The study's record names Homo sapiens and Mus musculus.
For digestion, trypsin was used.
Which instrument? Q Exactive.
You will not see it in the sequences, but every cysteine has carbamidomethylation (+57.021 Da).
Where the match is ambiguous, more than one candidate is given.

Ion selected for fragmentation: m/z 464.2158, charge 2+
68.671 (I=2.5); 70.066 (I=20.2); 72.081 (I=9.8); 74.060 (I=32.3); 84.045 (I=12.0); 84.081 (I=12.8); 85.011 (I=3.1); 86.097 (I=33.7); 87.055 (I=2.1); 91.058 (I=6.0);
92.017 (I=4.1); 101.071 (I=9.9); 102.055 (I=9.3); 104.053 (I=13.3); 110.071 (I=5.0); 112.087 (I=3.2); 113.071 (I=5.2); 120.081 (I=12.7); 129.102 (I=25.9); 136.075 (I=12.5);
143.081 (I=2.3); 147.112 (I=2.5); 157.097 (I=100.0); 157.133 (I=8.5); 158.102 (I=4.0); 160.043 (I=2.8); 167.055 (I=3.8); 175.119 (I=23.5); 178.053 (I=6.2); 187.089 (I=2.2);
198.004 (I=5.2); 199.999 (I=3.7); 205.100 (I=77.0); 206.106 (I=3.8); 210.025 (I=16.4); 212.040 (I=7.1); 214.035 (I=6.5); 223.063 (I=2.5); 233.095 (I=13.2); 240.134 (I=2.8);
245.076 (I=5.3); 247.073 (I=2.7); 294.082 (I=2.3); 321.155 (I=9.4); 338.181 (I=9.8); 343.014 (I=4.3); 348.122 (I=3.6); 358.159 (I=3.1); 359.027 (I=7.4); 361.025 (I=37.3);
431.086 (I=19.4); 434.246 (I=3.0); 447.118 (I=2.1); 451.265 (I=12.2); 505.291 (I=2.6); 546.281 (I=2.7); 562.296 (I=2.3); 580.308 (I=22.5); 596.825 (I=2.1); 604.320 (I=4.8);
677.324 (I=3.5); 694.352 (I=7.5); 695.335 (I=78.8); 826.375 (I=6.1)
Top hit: TMN(deam)EIYR - very strong, 99%
Formula: C39H62N10O14S; Precursor mass error: +0.3 ppm; Backbone bonds with an ion: 6 of 6; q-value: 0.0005
Explained peaks: a1 (74.060), E-H2O immonium (84.045), L/I immonium (86.097), E immonium (102.055), M immonium (104.053), R-NH3 immonium (112.087), Y immonium (136.075), y1 (175.119), a2 (205.100), a2 iso1 (206.106), b2 (233.095), internal-N(deam)E (245.076), internal-MN(deam) (247.073), y2-NH3 (321.155), y2 (338.181), b3 (348.122), internal-N(deam)EI (358.159), y3 (451.265), y4-H2O (562.296), y4 (580.308), y5-H2O (677.324), y5 (695.335), y6 (826.375)